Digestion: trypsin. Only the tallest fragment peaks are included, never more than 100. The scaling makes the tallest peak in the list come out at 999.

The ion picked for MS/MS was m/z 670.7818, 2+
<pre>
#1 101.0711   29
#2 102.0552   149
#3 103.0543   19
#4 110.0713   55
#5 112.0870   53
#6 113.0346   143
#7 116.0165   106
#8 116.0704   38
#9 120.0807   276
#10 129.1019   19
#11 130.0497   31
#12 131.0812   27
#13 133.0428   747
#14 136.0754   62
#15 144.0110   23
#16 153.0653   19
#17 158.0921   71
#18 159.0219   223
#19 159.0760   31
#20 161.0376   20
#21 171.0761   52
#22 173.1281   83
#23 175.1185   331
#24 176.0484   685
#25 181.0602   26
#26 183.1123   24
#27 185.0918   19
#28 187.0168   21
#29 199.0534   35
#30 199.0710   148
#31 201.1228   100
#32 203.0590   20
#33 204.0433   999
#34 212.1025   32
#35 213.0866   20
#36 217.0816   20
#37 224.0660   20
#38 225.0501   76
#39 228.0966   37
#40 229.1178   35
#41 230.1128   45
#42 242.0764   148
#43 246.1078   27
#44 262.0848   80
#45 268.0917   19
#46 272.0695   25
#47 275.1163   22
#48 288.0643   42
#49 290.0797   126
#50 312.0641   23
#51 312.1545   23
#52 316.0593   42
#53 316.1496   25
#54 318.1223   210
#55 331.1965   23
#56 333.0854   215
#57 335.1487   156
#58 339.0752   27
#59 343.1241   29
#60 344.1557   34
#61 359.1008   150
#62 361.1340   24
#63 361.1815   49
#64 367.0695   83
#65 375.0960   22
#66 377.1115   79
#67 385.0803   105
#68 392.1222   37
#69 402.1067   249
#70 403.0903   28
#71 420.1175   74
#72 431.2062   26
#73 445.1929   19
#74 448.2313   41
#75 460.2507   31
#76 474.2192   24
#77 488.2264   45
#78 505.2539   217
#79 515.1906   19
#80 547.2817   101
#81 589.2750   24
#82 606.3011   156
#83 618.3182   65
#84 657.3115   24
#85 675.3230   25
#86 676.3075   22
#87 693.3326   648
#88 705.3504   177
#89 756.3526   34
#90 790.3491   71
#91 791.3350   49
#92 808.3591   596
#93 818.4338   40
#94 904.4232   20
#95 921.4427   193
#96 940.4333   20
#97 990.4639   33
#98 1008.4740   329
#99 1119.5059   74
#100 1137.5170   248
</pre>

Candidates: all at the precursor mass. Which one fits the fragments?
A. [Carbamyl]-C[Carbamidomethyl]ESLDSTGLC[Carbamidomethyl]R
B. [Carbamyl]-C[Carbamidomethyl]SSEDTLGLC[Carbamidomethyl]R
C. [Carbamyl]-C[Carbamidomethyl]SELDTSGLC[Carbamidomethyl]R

Final answer: A, [Carbamyl]-C[Carbamidomethyl]ESLDSTGLC[Carbamidomethyl]R. A count of matched b and y ions gives 13 for A, 6 for B and 10 for C.

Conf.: 0.90
Assigned peaks:
y1+: 175.12
y2+: 335.15
y3+: 448.23
y4+: 505.25
y5+: 606.30
y6+: 693.33
y7+: 808.36
y8+: 921.44
y9+: 1008.47
y10+: 1137.52
b1+: 204.04
b2+: 333.09
b3+: 420.12
y1-NH3+: 158.09
y2-NH3+: 318.12
y3-NH3+: 431.21
y4-NH3+: 488.23
y5-NH3+: 589.28
y6-H2O+: 675.32
y6-NH3+: 676.31
y7-H2O+: 790.35
y7-NH3+: 791.34
y8-NH3+: 904.42
y9-H2O+: 990.46
y10-H2O+: 1119.51
b3-H2O+: 402.11
b4-H2O+: 515.19
a1+: 176.05
a3+: 392.12
int TG-CO: 131.08
int TG: 159.08
int SL-CO: 173.13
int SL-H2O: 183.11
int ES-H2O: 199.07
int SL: 201.12
int ES: 217.08
int STG-H2O: 228.10
int LD: 229.12
int STG: 246.11
int SLD: 316.15
int DSTG: 361.13
int ESLD: 445.19
imm. E: 102.06
imm. R-NH3: 112.09
imm. C(cam): 133.04